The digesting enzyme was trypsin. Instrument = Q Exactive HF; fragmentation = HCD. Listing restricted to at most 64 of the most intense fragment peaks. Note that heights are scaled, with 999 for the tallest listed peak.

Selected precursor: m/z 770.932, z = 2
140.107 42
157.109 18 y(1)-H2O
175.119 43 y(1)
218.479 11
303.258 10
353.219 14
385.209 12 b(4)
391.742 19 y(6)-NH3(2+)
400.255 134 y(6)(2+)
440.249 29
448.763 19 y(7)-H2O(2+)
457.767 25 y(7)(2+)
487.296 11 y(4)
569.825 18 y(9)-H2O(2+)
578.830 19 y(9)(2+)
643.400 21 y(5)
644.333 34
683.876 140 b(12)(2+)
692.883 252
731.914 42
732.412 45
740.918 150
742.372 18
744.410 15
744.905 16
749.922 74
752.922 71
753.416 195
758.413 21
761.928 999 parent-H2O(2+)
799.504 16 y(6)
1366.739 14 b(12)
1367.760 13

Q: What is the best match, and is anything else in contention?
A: LAAELEDRRQLAR
Reliability: 99%